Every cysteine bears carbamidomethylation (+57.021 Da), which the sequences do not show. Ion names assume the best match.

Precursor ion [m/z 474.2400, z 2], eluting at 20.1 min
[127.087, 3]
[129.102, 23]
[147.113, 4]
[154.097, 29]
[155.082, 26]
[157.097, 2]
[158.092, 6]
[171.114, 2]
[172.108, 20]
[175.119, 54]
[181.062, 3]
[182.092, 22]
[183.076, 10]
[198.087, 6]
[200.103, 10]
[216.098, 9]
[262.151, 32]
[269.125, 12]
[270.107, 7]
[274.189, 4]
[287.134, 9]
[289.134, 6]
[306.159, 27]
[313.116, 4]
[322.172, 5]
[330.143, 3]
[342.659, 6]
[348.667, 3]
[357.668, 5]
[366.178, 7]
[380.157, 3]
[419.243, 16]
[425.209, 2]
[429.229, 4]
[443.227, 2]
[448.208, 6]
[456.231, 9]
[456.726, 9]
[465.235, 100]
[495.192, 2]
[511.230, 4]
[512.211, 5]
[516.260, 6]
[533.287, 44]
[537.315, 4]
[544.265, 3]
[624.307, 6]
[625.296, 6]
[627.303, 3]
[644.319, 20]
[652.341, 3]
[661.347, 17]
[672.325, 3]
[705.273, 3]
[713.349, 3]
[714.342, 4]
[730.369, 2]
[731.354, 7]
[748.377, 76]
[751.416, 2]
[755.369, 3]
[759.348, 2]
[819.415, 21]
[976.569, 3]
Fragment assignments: y1 +R at 175.119; y2 +M at 306.159; y3 +L at 419.243; y4 +N at 533.287; y5 +Q at 661.347; y6 +S at 748.377; y7 +A at 819.415; b2 +QA at 200.103; b3 +S at 287.134; y1-NH3 at 158.092; y2-NH3 at 289.134; y4-NH3 at 516.260; y5-NH3 at 644.319; y6-H2O at 730.369; y6-NH3 at 731.354; y6-NH3++ at 366.178; b2-H2O at 182.092; b2-NH3 at 183.076; b3-H2O at 269.125; b3-NH3 at 270.107; b5-H2O at 511.230; b5-NH3 at 512.211; b6-H2O at 624.307; b6-NH3 at 625.296; a2 at 172.108; p-H2O++ at 465.235; int. SQ-H2O at 198.087; int. SQ at 216.098; int. SQN at 330.143; int. SQNL at 443.227
Possible identities: {"QASQNLMR": "confident, 99%"}
Calculated monoisotopic mass: 946.4654 Da
Error: -0.0 ppm
Matched intensity: 71%
Observed mass: 946.465 Da

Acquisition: Species of origin: Dicentrarchus labrax. The sample: material: blood serum. Proteins were proteolysed with trypsin. Instrument | Orbitrap Exploris 480.